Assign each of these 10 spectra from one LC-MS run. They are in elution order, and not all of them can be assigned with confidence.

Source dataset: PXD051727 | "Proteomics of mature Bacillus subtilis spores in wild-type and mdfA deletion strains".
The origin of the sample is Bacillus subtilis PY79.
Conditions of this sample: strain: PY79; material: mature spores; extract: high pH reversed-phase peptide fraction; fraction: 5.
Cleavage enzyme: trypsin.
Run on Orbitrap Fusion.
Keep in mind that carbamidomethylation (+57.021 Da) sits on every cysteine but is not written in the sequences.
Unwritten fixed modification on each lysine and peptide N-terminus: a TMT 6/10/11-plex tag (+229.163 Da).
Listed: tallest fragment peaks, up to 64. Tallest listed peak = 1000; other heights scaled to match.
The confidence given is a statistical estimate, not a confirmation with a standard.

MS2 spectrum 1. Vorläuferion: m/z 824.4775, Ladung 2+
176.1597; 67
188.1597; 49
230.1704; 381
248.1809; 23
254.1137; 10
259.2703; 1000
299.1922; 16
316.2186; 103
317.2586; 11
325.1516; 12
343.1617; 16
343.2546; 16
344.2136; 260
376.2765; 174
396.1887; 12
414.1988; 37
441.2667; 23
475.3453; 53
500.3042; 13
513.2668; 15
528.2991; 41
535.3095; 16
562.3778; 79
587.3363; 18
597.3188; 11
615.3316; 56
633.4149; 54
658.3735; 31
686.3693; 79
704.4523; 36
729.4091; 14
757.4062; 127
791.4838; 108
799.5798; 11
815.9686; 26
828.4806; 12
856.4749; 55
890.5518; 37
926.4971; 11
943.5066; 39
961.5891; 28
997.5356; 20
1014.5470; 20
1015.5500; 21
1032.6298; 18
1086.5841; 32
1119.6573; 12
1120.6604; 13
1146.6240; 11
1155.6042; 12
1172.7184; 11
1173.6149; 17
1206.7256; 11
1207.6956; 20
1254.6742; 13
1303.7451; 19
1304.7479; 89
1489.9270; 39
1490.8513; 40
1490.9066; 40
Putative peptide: NPSSAAVSAASVK with an M+1 precursor (confidence 0.99)
Annotated peaks:
mz,ion
230.1704,cleaved tag
344.2136,b_1
376.2765,y_1
757.4062,b_6
791.4838,y_6
316.2186,a_1
1304.7479,y_12 isotope
686.3693,b_5
562.3778,y_3
615.3316,b_4
856.4749,b_7
633.4149,y_4
475.3453,y_2
528.2991,b_3
943.5066,b_8
890.5518,y_7
414.1988,PSSAA internal
704.4523,y_5
658.3735,a_5
961.5891,y_8
441.2667,b_2
1015.5500,b_9 isotope
1014.5470,b_9
1303.7451,y_12
587.3363,a_4
1032.6298,y_9
343.1617,PSSA internal
513.2668,PSSAAV internal
729.4091,a_6
500.3042,a_3
1120.6604,y_10 isotope
1119.6573,y_10
828.4806,a_7
597.3188,b_4-H2O

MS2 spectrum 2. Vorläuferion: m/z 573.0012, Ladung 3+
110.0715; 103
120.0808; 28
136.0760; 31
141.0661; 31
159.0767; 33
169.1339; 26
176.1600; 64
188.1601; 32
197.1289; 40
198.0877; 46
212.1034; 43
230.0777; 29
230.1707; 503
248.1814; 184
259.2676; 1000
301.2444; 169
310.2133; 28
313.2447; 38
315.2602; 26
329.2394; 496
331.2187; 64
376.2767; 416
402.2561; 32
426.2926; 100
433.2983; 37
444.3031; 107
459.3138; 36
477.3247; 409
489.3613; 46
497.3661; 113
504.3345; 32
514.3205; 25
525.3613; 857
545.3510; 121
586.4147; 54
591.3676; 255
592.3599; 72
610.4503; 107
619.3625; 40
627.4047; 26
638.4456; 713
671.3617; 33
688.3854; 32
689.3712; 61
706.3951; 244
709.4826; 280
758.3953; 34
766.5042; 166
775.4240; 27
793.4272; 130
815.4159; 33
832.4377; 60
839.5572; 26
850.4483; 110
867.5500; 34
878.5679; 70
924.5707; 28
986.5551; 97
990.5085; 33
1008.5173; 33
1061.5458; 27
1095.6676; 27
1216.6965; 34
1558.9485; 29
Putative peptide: VPVIAGTGSN(deam)NTK (confidence 0.60); else VPVIAGTGSNN(deam)TK (confidence 0.35)
These differ only in where the modification sits.
Annotated peaks (top candidate):
mz,ion
525.3613,b_3
638.4456,b_4
230.1707,cleaved tag
329.2394,b_1
376.2767,y_1
477.3247,y_2
709.4826,b_5
591.3676,y_3
706.3951,y_4
301.2444,a_1
766.5042,b_6
793.4272,y_5
497.3661,a_3
850.4483,y_6
610.4503,a_4
426.2926,b_2
689.3712,y_4-NH3
832.4377,y_6-H2O
197.1289,PV internal
459.3138,y_2-H2O
867.5500,b_7
159.0767,GT internal
990.5085,y_8-H2O
1008.5173,y_8
688.3854,y_4-H2O
141.0661,GT-H2O internal
230.0777,N(deam)N internal
924.5707,b_8
310.2133,PVI internal
1061.5458,y_9-H2O
775.4240,y_5-H2O
839.5572,a_7
169.1339,PV-CO internal

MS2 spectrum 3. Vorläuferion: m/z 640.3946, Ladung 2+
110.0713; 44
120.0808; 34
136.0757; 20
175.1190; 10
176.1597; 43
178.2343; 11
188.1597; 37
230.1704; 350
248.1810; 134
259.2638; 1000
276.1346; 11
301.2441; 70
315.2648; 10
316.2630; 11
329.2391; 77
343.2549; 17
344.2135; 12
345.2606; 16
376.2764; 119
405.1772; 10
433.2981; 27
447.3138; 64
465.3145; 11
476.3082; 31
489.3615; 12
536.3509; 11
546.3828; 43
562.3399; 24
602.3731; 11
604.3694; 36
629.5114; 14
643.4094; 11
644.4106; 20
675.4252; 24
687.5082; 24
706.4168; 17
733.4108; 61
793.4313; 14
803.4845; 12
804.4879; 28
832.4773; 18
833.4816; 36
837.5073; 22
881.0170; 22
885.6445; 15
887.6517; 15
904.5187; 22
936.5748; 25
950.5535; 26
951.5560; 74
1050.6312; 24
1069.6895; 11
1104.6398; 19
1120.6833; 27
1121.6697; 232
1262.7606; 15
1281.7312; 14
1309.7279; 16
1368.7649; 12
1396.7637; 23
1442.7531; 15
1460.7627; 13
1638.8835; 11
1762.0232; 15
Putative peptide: VFQEVAK with an M+1 precursor (confidence 0.99)
Annotated peaks:
mz,ion
230.1704,cleaved tag
376.2764,y_1
329.2391,b_1
951.5560,y_6 isotope
301.2441,a_1
447.3138,y_2
733.4108,b_4
546.3828,y_3
604.3694,b_3
833.4816,b_5 isotope
120.0808,immonium F
476.3082,b_2
804.4879,a_5
950.5535,y_6
675.4252,y_4
832.4773,b_5
803.4845,y_5

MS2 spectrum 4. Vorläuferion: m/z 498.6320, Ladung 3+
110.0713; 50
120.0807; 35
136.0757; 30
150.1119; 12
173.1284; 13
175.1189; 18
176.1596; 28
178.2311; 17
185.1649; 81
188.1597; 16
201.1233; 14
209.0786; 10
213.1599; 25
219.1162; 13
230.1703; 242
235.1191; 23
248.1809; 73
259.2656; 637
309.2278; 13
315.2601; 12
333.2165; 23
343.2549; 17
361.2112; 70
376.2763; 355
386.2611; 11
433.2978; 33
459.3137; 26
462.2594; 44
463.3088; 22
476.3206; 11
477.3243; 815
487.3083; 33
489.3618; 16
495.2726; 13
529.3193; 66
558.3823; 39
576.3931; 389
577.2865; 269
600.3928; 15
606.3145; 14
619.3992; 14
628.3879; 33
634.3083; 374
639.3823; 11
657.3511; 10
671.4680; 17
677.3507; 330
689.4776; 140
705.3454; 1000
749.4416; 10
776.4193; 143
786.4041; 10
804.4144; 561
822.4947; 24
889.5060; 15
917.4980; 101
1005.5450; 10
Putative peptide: MTDGAVLVTK with an M+1 precursor (confidence 0.99)
Annotated peaks:
mz,ion
705.3454,b_5
477.3243,y_2
804.4144,b_6
576.3931,y_3
634.3083,b_4
376.2763,y_1
677.3507,a_5
577.2865,b_3
230.1703,cleaved tag
776.4193,a_6
689.4776,y_4
917.4980,b_7
185.1649,VL-CO internal
361.2112,b_1
462.2594,b_2
558.3823,y_3-H2O
459.3137,y_2-H2O
213.1599,VL internal
333.2165,a_1
671.4680,y_4-H2O
889.5060,a_7
201.1233,VT internal
606.3145,a_4
173.1284,VT-CO internal
386.2611,y_5-NH3^2+
786.4041,b_6-H2O

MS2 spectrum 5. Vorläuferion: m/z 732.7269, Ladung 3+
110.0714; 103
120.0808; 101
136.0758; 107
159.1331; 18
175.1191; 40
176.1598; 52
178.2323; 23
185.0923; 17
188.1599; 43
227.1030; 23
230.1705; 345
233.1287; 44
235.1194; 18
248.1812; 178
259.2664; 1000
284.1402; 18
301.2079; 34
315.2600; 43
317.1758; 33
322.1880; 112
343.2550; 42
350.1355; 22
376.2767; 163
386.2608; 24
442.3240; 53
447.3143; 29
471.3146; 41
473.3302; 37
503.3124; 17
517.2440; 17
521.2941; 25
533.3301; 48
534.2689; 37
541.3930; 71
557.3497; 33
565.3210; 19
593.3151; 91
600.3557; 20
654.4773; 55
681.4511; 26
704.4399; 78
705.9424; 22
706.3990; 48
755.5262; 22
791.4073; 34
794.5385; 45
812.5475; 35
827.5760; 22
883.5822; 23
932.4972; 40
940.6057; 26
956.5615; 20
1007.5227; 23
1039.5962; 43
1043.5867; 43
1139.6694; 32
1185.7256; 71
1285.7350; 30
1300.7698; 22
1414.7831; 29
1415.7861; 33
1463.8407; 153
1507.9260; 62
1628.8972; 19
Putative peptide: IVVLTGAGM(ox)STESGIPDFR with an M+1 precursor (confidence 0.99)
Annotated peaks:
mz,ion
230.1705,cleaved tag
322.1880,y_2
120.0808,immonium F
541.3930,b_3
654.4773,b_4
442.3240,b_2
794.5385,b_6-H2O
315.2600,a_1
343.2550,b_1
175.1191,y_1
534.2689,y_4
812.5475,b_6
791.4073,y_7
940.6057,b_8
883.5822,b_7
755.5262,b_5
517.2440,y_4-NH3

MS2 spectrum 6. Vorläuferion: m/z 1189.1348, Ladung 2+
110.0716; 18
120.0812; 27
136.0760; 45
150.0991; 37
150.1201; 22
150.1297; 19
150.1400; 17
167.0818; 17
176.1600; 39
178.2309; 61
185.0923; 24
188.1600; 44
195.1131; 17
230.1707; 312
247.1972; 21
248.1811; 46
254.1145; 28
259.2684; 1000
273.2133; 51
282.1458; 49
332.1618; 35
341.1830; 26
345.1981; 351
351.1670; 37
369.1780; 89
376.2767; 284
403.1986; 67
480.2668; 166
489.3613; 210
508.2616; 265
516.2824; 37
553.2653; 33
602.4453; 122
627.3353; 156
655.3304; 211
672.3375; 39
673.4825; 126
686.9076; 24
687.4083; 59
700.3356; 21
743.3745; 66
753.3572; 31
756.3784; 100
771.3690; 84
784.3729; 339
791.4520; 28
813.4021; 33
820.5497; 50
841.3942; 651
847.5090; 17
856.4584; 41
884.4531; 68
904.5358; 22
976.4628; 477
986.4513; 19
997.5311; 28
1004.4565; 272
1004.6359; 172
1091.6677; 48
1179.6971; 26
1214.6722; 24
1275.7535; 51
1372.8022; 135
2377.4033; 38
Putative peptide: DYFEGYPPSSPSFAILK with an M+1 precursor (confidence 0.99)
Annotated peaks:
mz,ion
841.3942,b_5
976.4628,a_6
345.1981,b_1
784.3729,b_4
230.1707,cleaved tag
376.2767,y_1
1004.4565,b_6
508.2616,b_2
655.3304,b_3
489.3613,y_2
1004.6359,y_7
480.2668,a_2
627.3353,a_3
1372.8022,y_11
673.4825,y_4
602.4453,y_3
756.3784,a_4
369.1780,PPSS internal
403.1986,PSFA internal
687.4083,y_11^2+ isotope
1275.7535,y_10
820.5497,y_5
282.1458,PPS internal
1091.6677,y_8
136.0760,immonium Y
516.2824,PSFAI internal
332.1618,PSF internal
553.2653,PPSSPS internal
813.4021,a_5
120.0812,immonium F
185.0923,PS internal
686.9076,y_11^2+
986.4513,b_6-H2O
195.1131,PP internal
167.0818,PS-H2O internal

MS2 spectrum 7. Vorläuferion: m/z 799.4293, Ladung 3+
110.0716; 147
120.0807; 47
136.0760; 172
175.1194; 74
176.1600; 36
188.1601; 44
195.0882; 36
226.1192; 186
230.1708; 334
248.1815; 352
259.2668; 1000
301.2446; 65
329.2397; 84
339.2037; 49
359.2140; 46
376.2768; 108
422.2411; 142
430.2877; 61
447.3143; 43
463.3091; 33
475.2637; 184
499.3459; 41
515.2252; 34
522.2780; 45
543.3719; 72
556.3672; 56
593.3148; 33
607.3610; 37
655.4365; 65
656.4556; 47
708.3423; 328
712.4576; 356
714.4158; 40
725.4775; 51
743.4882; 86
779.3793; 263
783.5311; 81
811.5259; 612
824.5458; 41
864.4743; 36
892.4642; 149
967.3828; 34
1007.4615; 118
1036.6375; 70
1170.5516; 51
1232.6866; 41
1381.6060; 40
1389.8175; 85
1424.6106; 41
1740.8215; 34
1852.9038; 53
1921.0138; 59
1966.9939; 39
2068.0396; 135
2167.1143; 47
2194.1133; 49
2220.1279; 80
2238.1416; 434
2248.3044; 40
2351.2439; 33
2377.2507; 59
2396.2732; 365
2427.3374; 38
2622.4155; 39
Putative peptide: VTIISVIPSIDTGVCDAQTR + a sodium ion in place of a proton (+21.982 Da) (site open) (confidence 0.40)
Annotated peaks:
mz,ion
2396.2732,precursor
230.1708,cleaved tag
475.2637,y_4
2068.0396,y_19
1007.4615,y_9
743.4882,b_5
1389.8175,b_11
329.2397,b_1
175.1194,y_1
543.3719,b_3
301.2446,a_1
430.2877,b_2
725.4775,b_5-H2O
656.4556,b_4
1424.6106,y_13-NH3
824.5458,b_6-H2O
1966.9939,y_18
1740.8215,y_16

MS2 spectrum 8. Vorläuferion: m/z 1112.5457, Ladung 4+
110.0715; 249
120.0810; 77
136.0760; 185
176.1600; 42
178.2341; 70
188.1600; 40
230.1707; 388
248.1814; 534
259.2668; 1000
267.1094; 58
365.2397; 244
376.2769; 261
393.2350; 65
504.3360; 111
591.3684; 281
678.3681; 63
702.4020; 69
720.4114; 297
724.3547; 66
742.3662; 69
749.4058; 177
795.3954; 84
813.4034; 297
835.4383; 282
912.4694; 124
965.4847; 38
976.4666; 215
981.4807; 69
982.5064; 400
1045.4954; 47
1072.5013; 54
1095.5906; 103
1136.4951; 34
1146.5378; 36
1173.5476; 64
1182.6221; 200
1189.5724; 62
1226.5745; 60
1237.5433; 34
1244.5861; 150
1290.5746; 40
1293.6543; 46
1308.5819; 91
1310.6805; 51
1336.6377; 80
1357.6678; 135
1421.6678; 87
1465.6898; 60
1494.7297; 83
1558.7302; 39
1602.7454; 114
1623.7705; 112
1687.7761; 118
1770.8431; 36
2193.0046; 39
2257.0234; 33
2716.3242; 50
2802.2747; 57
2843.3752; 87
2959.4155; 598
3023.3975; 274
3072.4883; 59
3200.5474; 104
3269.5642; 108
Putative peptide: YM(ox)TTAYCTALHEFSHESLYQDIKSIFDESQK with an M+1 precursor (confidence 0.50); else YM(ox)TTAYCTALHEFSHESLYQ(deam)DIKSIFDESQK (confidence 0.40)
The extra dalton could be deamidation or an isotope peak.
Annotated peaks (top candidate):
mz,ion
982.5064,y_6
230.1707,cleaved tag
813.4034,b_5
720.4114,y_4
835.4383,y_5
591.3684,y_3
376.2769,y_1
110.0715,immonium H
365.2397,a_1
976.4666,b_6
1182.6221,y_8
136.0760,immonium Y
749.4058,b_5-CH4SO
1244.5861,b_9-CH4SO
1357.6678,b_10-CH4SO
912.4694,b_6-CH4SO
1687.7761,b_12
1623.7705,b_12-CH4SO
504.3360,y_2
1095.5906,y_7
1308.5819,b_9
1421.6678,b_10
795.3954,b_5-H2O
1494.7297,b_11-CH4SO
120.0810,immonium F
702.4020,y_4-H2O
742.3662,b_4
724.3547,b_4-H2O
393.2350,b_1
1173.5476,b_8-CH4SO
678.3681,b_4-CH4SO
267.1094,HE internal
1072.5013,b_7-CH4SO
1290.5746,b_9-H2O
1558.7302,b_11
965.4847,y_6-NH3
1770.8431,b_13-CH4SO
1136.4951,b_7
1237.5433,b_8

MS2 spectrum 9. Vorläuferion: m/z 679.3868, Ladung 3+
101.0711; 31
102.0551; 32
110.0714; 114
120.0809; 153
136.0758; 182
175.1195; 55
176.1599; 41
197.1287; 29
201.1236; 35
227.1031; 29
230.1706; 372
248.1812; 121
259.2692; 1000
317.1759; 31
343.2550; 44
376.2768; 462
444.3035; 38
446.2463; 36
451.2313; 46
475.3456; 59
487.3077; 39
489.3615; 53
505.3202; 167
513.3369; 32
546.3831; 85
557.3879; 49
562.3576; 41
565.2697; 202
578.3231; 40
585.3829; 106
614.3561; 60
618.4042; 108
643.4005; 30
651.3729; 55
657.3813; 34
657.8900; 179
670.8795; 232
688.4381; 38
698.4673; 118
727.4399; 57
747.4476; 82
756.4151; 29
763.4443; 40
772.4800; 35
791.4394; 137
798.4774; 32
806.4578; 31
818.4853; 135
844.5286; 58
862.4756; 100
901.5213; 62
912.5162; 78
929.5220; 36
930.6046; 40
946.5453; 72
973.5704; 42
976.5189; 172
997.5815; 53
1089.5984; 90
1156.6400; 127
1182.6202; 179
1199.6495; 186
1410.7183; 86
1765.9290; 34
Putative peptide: GMM(ox)LIANIQAELEK with an M+1 precursor (confidence 0.60); else GM(ox)MLIANIQAELEK with an M+1 precursor (confidence 0.40)
These differ only in where the modification sits.
Annotated peaks (top candidate):
mz,ion
376.2768,y_1
230.1706,cleaved tag
565.2697,b_3
1199.6495,b_9-H2O
976.5189,b_7
505.3202,y_2
791.4394,b_5
818.4853,y_5
1156.6400,y_8-NH3
618.4042,y_3
862.4756,b_6
1089.5984,b_8
747.4476,y_4
912.5162,b_7-CH4SO
946.5453,y_6
614.3561,b_4-CH4SO
727.4399,b_5-CH4SO
763.4443,a_5
487.3077,y_2-H2O
929.5220,y_6-NH3
798.4774,b_6-CH4SO
102.0551,immonium E
101.0711,immonium Q

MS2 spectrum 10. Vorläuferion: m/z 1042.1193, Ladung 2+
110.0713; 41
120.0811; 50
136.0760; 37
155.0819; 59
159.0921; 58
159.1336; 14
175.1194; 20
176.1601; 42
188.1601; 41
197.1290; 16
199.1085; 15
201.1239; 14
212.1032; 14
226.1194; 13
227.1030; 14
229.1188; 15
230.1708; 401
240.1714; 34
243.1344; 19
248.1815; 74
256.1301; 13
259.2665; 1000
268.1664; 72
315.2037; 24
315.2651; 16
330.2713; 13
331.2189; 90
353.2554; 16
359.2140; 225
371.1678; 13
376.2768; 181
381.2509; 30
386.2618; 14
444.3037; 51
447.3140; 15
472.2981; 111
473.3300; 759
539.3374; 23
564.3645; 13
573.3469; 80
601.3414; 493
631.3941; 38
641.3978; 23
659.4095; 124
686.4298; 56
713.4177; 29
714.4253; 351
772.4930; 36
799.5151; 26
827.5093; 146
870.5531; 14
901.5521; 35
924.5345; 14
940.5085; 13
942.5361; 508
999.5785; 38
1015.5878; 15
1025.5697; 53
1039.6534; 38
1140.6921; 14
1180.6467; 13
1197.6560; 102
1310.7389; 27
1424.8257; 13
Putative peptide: ELELLDTPGILWPK with an M+1 precursor (confidence 0.99)
Annotated peaks:
mz,ion
473.3300,y_2
942.5361,b_6
601.3414,b_3
230.1708,cleaved tag
714.4253,b_4
359.2140,b_1
376.2768,y_1
827.5093,b_5
659.4095,y_3
472.2981,b_2
1197.6560,b_9
331.2189,a_1
573.3469,a_3
268.1664,PGI internal
155.0819,PG internal
159.0921,immonium W
686.4298,a_4
1025.5697,b_7-H2O
444.3037,a_2
1039.6534,y_7
772.4930,y_4
381.2509,PGIL internal
1310.7389,b_10
799.5151,a_5
641.3978,y_3-H2O
243.1344,LE internal
229.1188,LD internal
199.1085,TP internal
201.1239,LD-CO internal
1140.6921,y_8
924.5345,b_6-H2O
256.1301,TPG internal